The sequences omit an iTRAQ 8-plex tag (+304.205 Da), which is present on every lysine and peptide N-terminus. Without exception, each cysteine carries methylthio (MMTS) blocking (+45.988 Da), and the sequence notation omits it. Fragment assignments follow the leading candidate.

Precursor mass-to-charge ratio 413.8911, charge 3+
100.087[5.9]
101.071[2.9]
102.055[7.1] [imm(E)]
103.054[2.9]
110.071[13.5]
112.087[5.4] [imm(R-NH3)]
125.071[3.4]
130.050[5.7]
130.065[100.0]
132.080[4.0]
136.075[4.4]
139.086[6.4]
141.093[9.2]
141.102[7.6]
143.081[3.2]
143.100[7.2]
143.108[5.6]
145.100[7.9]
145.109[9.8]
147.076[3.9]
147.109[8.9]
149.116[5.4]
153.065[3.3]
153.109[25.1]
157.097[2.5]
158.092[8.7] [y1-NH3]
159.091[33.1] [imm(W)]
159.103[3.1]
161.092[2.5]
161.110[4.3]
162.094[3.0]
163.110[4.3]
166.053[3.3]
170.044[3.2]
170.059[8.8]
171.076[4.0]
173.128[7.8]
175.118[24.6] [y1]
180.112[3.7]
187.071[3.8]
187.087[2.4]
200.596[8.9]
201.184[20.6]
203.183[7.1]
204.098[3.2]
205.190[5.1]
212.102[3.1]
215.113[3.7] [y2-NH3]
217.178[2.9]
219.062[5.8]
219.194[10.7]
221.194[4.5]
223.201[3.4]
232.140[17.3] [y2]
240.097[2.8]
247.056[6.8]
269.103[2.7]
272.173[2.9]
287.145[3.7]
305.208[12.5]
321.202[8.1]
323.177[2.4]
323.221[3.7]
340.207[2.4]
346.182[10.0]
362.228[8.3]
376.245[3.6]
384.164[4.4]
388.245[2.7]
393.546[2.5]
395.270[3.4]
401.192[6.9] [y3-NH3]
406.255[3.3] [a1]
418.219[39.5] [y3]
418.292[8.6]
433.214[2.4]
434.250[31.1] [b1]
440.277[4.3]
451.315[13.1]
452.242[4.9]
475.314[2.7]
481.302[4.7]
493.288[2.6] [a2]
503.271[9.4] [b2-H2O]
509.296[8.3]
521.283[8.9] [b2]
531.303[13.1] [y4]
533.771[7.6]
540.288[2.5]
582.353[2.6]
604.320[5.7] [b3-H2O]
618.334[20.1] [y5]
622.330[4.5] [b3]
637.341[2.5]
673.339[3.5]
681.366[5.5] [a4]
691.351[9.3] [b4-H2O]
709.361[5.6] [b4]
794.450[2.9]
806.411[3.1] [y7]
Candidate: ESTSLWGR (0.99)
Modifications: only the fixed ones | Mass error: -3.8 ppm | Matched intensity: 34%

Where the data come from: Organism: Triticum aestivum. Flag leaf protein extracted in SDS buffer, chloroform/methanol precipitated, trypsin digested, reduced/alkylated (TCEP/MMTS), iTRAQ 8-plex labelled and pooled; high-pH C18 fractionation into 12 fractions; nanoLC C18 on Q Exactive HF, data-dependent MS/MS. Enzymatic digestion was performed using trypsin. The measurements were made on Q Exactive HF.